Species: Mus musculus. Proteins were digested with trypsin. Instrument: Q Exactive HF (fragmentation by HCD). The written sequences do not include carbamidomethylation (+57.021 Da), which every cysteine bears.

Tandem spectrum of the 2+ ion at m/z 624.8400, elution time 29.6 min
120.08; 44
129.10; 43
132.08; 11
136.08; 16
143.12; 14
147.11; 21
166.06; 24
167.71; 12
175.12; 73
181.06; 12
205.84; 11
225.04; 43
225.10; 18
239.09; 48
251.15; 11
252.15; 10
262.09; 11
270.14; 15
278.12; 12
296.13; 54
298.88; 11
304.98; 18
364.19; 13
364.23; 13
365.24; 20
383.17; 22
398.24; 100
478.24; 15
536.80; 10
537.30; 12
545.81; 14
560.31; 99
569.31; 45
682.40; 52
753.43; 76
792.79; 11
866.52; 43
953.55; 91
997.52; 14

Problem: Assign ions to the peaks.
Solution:
175.12  y1
569.31  y5
682.40  y6
753.43  y7
866.52  y8
953.55  y9
545.81  y10^2
296.13  b3
383.17  b4
536.80  y10-H2O^2
278.12  b3-H2O
478.24  b5-H2O
225.10  internal-HS
251.15  internal-LH
537.30  y10-H2O^2 iso1

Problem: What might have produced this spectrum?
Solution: TGHSLALGSLHR
Confidence: near certain

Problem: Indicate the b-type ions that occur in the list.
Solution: b3 and b4.

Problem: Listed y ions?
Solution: y1, y5, y6, y7, y8, y9 and y10.

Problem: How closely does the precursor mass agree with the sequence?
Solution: Error -6.4 ppm vs. calculated m/z 624.8440.

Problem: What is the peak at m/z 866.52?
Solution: The ion at m/z 866.52 is y8, corresponding to the last 8 residues (LALGSLHR), charge 1+.